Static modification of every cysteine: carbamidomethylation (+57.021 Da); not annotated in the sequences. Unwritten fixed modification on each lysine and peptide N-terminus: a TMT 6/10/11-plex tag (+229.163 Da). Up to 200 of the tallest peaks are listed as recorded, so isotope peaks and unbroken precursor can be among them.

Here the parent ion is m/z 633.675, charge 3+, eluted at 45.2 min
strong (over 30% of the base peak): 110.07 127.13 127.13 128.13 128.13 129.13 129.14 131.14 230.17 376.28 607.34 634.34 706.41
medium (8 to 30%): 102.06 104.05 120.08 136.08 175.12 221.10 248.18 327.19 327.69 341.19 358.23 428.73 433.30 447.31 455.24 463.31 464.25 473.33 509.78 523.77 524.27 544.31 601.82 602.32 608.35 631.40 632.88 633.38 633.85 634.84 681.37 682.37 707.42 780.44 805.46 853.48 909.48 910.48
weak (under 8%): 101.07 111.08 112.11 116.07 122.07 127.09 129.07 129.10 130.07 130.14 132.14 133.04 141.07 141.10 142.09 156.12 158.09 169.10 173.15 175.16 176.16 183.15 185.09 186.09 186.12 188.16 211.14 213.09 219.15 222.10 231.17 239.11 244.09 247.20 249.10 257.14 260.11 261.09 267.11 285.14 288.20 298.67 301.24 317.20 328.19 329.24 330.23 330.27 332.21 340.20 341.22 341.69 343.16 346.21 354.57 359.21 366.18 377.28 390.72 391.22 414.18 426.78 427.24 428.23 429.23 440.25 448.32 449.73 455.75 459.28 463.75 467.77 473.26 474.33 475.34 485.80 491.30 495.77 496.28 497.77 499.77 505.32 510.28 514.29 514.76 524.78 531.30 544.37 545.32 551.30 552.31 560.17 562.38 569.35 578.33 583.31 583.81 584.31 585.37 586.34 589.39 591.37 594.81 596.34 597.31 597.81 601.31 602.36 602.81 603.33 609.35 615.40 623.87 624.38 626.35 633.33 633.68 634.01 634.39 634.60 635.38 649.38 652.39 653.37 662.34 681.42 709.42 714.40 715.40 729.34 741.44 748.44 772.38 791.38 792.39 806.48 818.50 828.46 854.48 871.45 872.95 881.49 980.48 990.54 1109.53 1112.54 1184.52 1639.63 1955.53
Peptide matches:
#1 QWHVEHFVCAK - secure
Modified residues: only the fixed ones
Formula: C82[13C]8H133N21[15N]2O20S
Calculated monoisotopic mass: 1898.0027 Da
Bond coverage: 10 of 10
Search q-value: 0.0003
Residues the ladder does not order: none
Matched peaks: immonium Q at 101.07, immonium E at 102.06, immonium H at 110.07, immonium H iso1 at 111.08, immonium F at 120.08, tag reporter at 127.13, tag reporter at 127.13, tag reporter at 128.13, tag reporter at 128.13, tag reporter at 129.13, tag reporter at 129.14, tag reporter at 130.14, tag reporter at 131.14, tag reporter iso1 at 132.14, immonium C(cam) at 133.04, whole tag at 230.17, whole tag iso1 at 231.17, internal-EH-CO at 239.11, internal-EH-H2O at 249.10, internal-HF-CO at 257.14, internal-VC at 260.11, internal-EH at 267.11, internal-HF at 285.14, a1+ at 330.23, b3++ at 341.19, b3++ iso1 at 341.69, b1+ at 358.23, internal-HVE at 366.18, y1+ at 376.28, y1+ iso1 at 377.28, b4++ at 390.72, b4++ iso1 at 391.22, internal-EHF at 414.18, y2+ at 447.31, y2+ iso1 at 448.32, b5++ at 455.24, b5++ iso1 at 455.75, y6++ at 495.77, y6++ iso1 at 496.28, b6-H2O++ at 514.76, b6++ at 523.77, b6++ iso1 at 524.27, b6++ iso2 at 524.78, b2+ at 544.31, b2+ iso1 at 545.32, b7++ at 597.31, b7++ iso1 at 597.81, y8-NH3++ at 601.31, y3+ at 607.34, y3+ iso1 at 608.35, y3+ iso2 at 609.35, prec+++ at 633.68, prec+++ iso1 at 634.01, a3+ at 653.37, b3+ at 681.37, b3+ iso1 at 682.37, y4+ at 706.41, y4+ iso1 at 707.42, b4+ at 780.44, y5+ at 853.48, y5+ iso1 at 854.48, a5+ at 881.49, b5+ at 909.48, b5+ iso1 at 910.48, y6+ at 990.54

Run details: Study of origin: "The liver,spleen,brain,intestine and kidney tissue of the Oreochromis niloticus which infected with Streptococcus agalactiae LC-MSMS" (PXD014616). Species sampled: Oreochromis niloticus niloticus. Nile tilapia were infected with a virulent Streptococcus agalactiae strain (HN016) or its attenuated passage-derived strain (YM001), alongside uninfected controls, to study how the pathogen causes acute meningitis. Host tissues were analysed by TMT-labelled quantitative proteomics with high-pH peptide fractionation. Recorded for this sample: fraction: 5. Enzyme used for proteolysis: trypsin. The measurements used Q Exactive as the mass spectrometer and HCD for fragmentation.